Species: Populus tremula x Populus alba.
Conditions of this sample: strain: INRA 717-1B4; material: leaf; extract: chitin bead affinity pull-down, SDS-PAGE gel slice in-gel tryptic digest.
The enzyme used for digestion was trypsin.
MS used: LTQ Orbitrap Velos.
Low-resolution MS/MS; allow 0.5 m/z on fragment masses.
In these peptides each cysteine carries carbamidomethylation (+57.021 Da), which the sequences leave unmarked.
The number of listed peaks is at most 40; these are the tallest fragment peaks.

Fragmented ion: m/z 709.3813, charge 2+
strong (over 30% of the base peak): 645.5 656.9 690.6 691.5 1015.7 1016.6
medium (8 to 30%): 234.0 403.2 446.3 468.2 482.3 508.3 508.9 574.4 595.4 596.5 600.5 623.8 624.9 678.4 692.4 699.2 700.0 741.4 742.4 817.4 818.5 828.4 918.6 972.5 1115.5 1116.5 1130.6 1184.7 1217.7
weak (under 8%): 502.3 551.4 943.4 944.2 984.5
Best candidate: LSSDPTTAAQLVSK (confidence 99%)
Modifications: none; Monoisotopic mass: 1416.7460 Da; Error: +1.4 ppm; Share of listed intensity explained: 42%; Bonds covered: 9 of 13; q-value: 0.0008; Precursor neutral mass: 1416.748 Da; Order not shown by the fragments: L1-S2, T7-A8, L11-V12, S13-K14
Ion assignments:
- 403.2: b4
- 446.3: y4
- 482.3: b5-H2O
- 508.3: y10^2+
- 574.4: y5
- 600.5: y12-H2O^2+
- 645.5: y6
- 817.4: y8
- 818.5: y8 isotope
- 918.6: y9
- 972.5: b10
- 1015.7: y10
- 1016.6: y10 isotope
- 1130.6: y11
- 1184.7: b12
- 1217.7: y12